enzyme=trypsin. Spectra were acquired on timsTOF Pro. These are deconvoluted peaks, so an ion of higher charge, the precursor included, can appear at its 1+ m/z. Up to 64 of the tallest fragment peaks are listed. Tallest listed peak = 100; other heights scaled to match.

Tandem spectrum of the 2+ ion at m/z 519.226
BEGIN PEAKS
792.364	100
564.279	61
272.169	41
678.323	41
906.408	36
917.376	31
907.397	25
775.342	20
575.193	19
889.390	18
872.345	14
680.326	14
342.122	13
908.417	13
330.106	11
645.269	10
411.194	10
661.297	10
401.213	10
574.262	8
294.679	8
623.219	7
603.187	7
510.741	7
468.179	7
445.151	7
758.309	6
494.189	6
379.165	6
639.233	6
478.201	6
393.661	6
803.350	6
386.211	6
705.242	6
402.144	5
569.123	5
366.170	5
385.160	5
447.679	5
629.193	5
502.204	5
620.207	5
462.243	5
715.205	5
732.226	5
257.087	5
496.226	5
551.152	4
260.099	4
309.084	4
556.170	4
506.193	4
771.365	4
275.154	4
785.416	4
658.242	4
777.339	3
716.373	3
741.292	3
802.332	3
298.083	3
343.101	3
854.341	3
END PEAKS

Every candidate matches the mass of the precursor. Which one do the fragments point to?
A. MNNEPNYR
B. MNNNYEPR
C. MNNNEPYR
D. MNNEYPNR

MNNNYEPR, labeled B. Matching the b and y ions to the spectrum gives 3 for A, 6 for B, 4 for C and 4 for D.

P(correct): 0.99
Peak assignments: 272.169 (y2) | 401.213 (y3) | 564.279 (y4) | 678.323 (y5) | 792.364 (y6) | 906.408 (y7) | 661.297 (y5-17) | 775.342 (y6-17) | 889.390 (y7-17) | 342.122 (b3-18)